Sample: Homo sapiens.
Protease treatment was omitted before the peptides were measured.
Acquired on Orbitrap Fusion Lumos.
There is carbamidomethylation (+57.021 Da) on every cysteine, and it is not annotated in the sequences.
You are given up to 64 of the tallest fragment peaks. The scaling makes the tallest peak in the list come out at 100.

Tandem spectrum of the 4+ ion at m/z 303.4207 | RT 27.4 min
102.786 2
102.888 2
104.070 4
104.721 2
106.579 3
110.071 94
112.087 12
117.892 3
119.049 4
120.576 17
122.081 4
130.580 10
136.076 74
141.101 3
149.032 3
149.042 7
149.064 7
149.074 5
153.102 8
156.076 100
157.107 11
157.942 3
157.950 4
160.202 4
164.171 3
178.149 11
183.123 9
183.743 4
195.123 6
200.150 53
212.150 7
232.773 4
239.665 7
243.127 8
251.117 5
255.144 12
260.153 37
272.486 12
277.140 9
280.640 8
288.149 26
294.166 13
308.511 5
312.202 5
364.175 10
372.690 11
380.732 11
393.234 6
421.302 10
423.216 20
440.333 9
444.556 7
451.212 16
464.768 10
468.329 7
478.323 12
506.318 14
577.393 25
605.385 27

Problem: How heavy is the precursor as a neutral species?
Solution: In daltons, 1209.654, from (m/z − 1.00728) × 4.

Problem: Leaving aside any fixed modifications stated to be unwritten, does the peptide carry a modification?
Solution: Negative.

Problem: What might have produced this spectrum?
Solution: {"RMYHRVLVH": "99%"}

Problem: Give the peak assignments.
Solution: 110.071: imm(H) | 112.087: imm(R-NH3) | 136.076: imm(Y) | 156.076: y1 | 255.144: y2 | 260.153: a2 | 288.149: b2 | 294.166: HR internal | 308.511: y7 3+ | 312.202: y5 2+ | 364.175: b5-NH3 2+ | 372.690: b5 2+ | 380.732: y6 2+ | 393.234: HRV internal | 423.216: a3 | 451.212: b3 | 468.329: RVLV internal | 506.318: HRVL internal

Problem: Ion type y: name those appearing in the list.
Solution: y1, y2, y5, y6 and y7.

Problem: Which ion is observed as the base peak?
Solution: m/z 156.076 = y1; the last residue (H), charge 1+.

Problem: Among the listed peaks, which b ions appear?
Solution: b2, b3 and b5.

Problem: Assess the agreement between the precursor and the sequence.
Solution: The calculated m/z is 303.4211, so the error is -1.3 ppm.